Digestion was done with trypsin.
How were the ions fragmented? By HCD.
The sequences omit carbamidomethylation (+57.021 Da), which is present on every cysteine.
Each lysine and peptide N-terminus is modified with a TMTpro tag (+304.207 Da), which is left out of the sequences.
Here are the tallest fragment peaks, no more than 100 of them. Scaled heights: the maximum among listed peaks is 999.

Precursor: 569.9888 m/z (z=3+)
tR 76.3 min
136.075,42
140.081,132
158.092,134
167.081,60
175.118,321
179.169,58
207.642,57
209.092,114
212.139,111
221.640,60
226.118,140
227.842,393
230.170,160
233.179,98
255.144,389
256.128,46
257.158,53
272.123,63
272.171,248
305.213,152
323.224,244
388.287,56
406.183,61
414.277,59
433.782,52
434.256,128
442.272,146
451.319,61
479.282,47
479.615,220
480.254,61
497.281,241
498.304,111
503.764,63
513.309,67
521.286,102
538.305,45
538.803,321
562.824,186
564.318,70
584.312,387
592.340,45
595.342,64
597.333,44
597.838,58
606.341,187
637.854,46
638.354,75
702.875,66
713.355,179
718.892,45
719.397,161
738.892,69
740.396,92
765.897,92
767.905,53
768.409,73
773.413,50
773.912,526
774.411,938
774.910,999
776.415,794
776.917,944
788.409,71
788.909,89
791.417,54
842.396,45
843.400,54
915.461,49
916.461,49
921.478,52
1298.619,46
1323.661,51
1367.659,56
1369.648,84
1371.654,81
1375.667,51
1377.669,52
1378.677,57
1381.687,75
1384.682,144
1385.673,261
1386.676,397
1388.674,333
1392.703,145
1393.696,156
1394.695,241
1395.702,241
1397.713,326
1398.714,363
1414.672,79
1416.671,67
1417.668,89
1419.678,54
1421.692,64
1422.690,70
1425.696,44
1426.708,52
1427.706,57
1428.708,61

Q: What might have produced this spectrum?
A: EKEESPQPR (prob. 0.99)

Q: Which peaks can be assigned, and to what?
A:
- y2-NH3, 255.144
- y5, 584.312
- y1, 175.118
- y2, 272.171
- y4, 497.281
- b5++, 606.341
- b4++, 562.824
- y6, 713.355
- whole tag, 305.213
- y1-NH3, 158.092
- b1, 434.256
- b3++, 498.304
- y4-NH3, 480.254
- b5-H2O++ 13C, 597.838
- b2++, 433.782
- y8++, 637.854
- b7++, 718.892
- y7, 842.396
- b5-H2O++, 597.333